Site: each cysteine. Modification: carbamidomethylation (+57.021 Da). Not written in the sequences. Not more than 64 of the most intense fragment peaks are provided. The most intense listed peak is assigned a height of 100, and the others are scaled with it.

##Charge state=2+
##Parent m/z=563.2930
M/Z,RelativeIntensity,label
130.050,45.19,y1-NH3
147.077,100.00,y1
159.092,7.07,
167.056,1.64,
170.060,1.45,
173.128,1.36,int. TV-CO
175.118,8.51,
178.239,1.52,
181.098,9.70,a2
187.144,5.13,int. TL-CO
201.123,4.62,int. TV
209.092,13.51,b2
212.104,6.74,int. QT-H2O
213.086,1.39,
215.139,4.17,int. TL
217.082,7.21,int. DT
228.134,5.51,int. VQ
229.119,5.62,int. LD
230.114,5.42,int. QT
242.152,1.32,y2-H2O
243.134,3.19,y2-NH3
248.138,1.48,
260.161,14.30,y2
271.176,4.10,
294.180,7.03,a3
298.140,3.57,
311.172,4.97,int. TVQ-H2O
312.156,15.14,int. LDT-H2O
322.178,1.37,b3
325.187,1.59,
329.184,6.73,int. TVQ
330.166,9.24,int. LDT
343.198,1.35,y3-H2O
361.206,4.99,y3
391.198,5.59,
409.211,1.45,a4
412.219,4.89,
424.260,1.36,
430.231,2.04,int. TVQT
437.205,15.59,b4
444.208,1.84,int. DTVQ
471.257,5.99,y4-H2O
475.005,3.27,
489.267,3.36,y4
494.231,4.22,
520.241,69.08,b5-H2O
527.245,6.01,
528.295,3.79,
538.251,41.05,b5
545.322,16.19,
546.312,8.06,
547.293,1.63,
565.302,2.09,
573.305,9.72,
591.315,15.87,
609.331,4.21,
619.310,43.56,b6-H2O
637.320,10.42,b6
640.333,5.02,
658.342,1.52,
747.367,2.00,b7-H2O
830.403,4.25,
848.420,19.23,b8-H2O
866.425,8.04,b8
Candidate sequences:
1. [Gln->pyro-Glu]-QPLDTVQTLQ (very high, 99%)
Mods: cyclisation to pyroglutamate on the N-terminus | Elemental formula: C49H80N12O18 | Monoisotopic mass: 1124.5714 Da | Mass error: +0.1 ppm | Matched intensity: 80% | Bond coverage: 8 of 9 | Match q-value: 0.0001 | Order taken from the database: Q1-P2

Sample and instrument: Species in the dataset: Spodoptera frugiperda and Trichoplusia ni. Conditions of this sample: strain: High Five; material: cells; extract: tryptic peptides, high pH reversed-phase prefractionated; method: MaxQuant Andromeda peak list, HCD FTMS. Proteins were cut into peptides with trypsin. Processing: isotope clusters collapsed and converted to charge 1; other peaks left as measured.